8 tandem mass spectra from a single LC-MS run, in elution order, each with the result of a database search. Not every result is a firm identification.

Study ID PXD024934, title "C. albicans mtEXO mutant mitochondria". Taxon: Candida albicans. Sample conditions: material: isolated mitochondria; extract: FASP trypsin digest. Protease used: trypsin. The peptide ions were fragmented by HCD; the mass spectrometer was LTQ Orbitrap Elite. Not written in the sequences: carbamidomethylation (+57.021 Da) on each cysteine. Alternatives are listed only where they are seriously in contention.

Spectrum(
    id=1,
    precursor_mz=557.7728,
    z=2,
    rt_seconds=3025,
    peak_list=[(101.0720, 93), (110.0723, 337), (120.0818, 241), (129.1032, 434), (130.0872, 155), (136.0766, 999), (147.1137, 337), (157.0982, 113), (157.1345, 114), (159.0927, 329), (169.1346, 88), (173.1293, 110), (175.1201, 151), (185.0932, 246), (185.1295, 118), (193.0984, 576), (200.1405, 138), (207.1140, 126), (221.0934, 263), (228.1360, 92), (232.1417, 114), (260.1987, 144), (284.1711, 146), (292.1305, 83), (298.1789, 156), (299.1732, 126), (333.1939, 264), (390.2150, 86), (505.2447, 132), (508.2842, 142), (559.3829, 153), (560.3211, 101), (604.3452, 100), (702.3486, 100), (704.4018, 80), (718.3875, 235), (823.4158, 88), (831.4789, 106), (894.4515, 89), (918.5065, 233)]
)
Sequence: GYAYVNYHK
Confidence: 98%
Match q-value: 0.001
Identified fragments:
136.0766,Y immonium
193.0984,a2
129.1032,y1-H2O
110.0723,H immonium
147.1137,y1
221.0934,b2
130.0872,y1-NH3
284.1711,y2
894.4515,y7
823.4158,y6
292.1305,b3

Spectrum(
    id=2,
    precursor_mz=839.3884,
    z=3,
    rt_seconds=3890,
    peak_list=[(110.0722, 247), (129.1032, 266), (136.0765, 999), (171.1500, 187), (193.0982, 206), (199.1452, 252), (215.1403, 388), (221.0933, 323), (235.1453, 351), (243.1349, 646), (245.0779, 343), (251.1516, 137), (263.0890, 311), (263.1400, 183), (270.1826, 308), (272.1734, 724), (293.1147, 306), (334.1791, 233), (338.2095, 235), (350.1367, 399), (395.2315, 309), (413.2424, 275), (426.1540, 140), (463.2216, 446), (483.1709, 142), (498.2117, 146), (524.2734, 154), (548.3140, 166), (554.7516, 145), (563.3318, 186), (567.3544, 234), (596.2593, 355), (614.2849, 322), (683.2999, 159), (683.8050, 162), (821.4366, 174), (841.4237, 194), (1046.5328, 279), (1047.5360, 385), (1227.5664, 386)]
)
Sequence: no peptide assigned

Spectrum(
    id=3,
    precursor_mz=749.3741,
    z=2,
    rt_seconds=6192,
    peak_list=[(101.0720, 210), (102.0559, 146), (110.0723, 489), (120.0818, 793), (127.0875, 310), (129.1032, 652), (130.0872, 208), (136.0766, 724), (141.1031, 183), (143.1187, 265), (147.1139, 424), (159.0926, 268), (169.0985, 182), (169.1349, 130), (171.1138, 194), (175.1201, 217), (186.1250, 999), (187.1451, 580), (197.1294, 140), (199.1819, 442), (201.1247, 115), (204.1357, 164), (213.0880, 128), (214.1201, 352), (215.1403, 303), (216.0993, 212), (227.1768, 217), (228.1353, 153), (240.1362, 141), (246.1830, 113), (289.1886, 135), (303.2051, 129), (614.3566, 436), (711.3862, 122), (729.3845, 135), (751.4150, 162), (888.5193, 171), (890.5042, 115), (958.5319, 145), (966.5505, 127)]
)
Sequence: NVYDYLDPDIAAK with an M+1 precursor
Confidence: 85%
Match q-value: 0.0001
Identified fragments:
186.1250,a2
136.0766,Y immonium
129.1032,y1-H2O
614.3566,y6
147.1139,y1
214.1201,b2
130.0872,y1-NH3
289.1886,y3
729.3845,y7
201.1247,y2-NH3

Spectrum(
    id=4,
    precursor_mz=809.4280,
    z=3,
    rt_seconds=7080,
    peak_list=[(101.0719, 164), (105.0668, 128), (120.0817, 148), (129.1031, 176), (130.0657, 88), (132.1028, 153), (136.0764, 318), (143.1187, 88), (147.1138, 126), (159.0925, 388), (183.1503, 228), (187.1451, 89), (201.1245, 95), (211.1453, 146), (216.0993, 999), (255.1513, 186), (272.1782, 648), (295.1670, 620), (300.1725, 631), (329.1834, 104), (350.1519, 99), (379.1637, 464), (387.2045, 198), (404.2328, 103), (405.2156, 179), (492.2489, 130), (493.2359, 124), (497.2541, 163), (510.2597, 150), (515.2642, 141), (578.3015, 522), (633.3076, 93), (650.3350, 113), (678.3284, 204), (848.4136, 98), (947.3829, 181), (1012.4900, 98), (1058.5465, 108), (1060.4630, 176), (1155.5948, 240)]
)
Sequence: not identified

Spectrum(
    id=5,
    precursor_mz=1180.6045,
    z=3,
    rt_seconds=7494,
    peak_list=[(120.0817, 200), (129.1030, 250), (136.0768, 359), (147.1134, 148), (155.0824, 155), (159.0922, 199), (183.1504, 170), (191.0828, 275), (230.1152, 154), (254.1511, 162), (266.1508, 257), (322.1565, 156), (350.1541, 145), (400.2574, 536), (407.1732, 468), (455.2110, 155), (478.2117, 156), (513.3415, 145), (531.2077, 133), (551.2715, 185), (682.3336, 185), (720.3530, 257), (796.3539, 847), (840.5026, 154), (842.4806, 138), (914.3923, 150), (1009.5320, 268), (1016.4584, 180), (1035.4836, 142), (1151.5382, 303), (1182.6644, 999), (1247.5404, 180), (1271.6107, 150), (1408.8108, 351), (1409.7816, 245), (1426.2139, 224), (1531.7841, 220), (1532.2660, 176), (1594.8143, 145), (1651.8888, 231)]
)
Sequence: YWGAPIPIVHCHDCGPVAVPDKDLPVMLPGVK with an M+2 precursor
Confidence: 90%
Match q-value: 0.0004
Identified fragments:
400.2574,y4
407.1732,b3
136.0768,Y immonium
1408.8108,y13
129.1030,y1-H2O
159.0922,W immonium
254.1511,internal GPV
322.1565,a2
478.2117,b4
840.5026,y8
147.1134,y1
1594.8143,y30++
350.1541,b2
513.3415,y5

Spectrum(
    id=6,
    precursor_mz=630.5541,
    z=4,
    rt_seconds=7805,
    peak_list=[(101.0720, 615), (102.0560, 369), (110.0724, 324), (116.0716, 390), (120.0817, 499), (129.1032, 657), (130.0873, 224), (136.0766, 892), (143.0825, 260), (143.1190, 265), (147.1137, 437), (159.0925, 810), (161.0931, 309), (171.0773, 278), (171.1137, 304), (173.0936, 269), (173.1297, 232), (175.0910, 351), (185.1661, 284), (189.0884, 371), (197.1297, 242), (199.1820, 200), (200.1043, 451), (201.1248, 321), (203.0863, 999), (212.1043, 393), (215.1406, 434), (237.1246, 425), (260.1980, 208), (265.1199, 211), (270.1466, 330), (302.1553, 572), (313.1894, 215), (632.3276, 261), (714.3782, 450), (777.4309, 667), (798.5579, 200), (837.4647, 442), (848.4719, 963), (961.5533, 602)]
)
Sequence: QFSLQEDQEVWNGAATPFHWK with an M+1 precursor
Confidence: 50%
Identified fragments:
159.0925,W immonium
129.1032,y1-H2O
101.0720,a1
120.0817,F immonium
200.1043,internal GAA
714.3782,y5
147.1137,y1
102.0560,E immonium
270.1466,internal ATP
110.0724,H immonium
130.0873,y1-NH3

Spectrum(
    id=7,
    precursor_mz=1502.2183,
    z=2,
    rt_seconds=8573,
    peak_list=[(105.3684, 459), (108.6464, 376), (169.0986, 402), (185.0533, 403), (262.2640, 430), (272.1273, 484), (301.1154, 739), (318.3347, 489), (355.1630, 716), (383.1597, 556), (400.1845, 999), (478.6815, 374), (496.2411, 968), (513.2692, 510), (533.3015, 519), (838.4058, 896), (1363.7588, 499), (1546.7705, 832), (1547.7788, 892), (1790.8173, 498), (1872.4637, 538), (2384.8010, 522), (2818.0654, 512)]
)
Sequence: QGDVIVNEIEDDEPAFNNDIELSDLAK with an M+1 precursor
Confidence: 75%
Other possibilities: QGDVIVNEIEDDEPAFNN[Deamidated]DIELSDLAK (5%)
Identified fragments under the best match:
400.1845,b4
496.2411,b5-NH3
838.4058,y15++
1547.7788,y14 13C
1546.7705,y14
301.1154,b3
383.1597,b4-NH3
533.3015,y5
513.2692,b5
1790.8173,y16
272.1273,internal GDV
169.0986,internal PA

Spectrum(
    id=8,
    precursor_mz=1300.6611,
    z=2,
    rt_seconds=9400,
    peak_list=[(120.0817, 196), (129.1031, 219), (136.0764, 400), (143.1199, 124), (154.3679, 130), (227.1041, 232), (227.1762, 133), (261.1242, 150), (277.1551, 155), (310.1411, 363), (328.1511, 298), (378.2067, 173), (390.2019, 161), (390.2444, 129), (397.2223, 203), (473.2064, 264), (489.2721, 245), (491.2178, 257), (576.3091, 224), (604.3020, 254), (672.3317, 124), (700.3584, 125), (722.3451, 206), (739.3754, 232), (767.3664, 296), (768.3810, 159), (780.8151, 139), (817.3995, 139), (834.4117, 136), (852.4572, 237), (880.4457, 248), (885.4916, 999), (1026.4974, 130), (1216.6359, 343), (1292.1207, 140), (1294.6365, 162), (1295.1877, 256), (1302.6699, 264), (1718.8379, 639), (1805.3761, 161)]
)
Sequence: YPETYLLPGNSFPAYPWLVNEK with an M+2 precursor
Confidence: 90%
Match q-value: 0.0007
Identified fragments:
885.4916,y7
1718.8379,y15
136.0764,Y immonium
310.1411,internal PET-H2O
1216.6359,y10
328.1511,internal PET
767.3664,b6
473.2064,b4-H2O
491.2178,b4
604.3020,internal PETYL
880.4457,b7
489.2721,y4
852.4572,a7
739.3754,a6
227.1041,internal PE
129.1031,y1-H2O
120.0817,F immonium
378.2067,internal TYL
390.2019,y3
277.1551,internal YL
261.1242,b2
227.1762,internal LL
390.2444,internal YLL